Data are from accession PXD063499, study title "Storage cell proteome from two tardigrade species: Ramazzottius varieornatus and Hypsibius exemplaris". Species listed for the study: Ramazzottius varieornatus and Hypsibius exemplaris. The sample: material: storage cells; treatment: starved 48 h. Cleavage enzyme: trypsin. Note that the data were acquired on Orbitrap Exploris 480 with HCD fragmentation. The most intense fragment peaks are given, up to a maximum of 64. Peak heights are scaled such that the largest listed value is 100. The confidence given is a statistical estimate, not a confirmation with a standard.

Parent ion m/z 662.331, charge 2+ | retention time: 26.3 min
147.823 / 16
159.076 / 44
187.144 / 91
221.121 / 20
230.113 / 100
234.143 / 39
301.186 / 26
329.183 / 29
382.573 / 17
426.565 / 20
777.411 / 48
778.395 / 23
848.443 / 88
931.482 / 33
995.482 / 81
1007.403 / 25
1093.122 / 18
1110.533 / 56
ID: TGAVM[Oxidation]AGSTGAAVSK (probable)
PTMs: oxidation on M5
Chemical formula: C53H94N16O21S
Monoisotopic mass: 1322.6500 Da
From protein: Uncharacterized protein (RvY_15014-1, A0A1D1W1M5)
Protein's organism: Ramazzottius varieornatus
Measured neutral mass: 1322.647 Da
Order taken from the database: T1-G2, G7-V13, S14-K15
Interpreted peaks: 159.076 is b2+, 230.113 is b3+, 234.143 is y2+, 301.186 is a4+, 329.183 is b4+, 777.411 is y9+, 848.443 is y10+, 931.482 is y11-CH4SO+, 995.482 is y11+